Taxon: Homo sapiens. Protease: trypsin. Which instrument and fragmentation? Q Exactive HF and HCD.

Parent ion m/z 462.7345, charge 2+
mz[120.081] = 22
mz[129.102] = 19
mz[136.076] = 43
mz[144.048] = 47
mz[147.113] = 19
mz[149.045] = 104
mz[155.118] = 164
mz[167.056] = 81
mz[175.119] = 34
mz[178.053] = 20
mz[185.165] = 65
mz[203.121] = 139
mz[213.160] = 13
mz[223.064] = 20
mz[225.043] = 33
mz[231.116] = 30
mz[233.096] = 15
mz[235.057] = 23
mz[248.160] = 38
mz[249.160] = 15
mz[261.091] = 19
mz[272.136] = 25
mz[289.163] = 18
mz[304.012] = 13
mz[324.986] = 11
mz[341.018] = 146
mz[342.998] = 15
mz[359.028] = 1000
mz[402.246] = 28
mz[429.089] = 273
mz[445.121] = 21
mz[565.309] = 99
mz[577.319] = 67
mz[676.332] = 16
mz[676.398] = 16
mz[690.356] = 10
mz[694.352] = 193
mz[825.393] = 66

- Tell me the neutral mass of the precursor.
  923.454 Da, which is the difference m/z − 1.00728 multiplied by 2.

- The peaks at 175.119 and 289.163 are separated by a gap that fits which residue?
  With a residue mass of 114.043, asparagine (N) matches the gap of 114.044.

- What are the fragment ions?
    175.119 y1 +R
  289.163 y2 +N
  402.246 y3 +I
  565.309 y4 +Y
  694.352 y5 +E
  825.393 y6 +M
  231.116 b2 +VM
  272.136 y2-NH3
  203.121 a2
  136.076 immonium Y

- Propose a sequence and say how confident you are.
  VMEYINR
Match probability: 99%

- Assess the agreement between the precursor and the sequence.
  Theory gives m/z 462.7340; the error is then +1.0 ppm.